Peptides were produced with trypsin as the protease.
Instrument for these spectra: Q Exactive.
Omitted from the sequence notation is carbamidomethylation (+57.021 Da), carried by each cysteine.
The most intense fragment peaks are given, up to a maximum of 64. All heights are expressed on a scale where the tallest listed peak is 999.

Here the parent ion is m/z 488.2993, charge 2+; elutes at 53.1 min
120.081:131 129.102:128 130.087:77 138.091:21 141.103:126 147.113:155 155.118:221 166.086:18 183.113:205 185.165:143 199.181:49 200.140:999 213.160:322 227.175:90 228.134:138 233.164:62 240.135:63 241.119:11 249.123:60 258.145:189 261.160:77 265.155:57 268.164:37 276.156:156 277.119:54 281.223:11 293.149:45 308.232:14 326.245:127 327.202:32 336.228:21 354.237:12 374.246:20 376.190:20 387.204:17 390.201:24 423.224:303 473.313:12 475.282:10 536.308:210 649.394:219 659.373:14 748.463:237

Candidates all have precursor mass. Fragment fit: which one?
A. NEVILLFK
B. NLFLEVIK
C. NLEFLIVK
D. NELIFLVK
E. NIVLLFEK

E (NIVLLFEK).

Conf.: 99%
Peak assignments:
  120.081 imm F
  129.102 y1-H2O
  130.087 y1-NH3
  147.113 y1
  185.165 int(IV-CO)
  199.181 int(LL-CO)
  200.140 a2
  213.160 int(IV)
  227.175 int(LL)
  228.134 b2
  233.164 int(LF-CO)
  249.123 int(FE-CO)
  258.145 y2-H2O
  261.160 int(LF)
  276.156 y2
  277.119 int(FE)
  326.245 int(IVL)
  327.202 b3
  374.246 int(LLF)
  390.201 int(LFE)
  423.224 y3
  473.313 int(VLLF)
  536.308 y4
  649.394 y5
  748.463 y6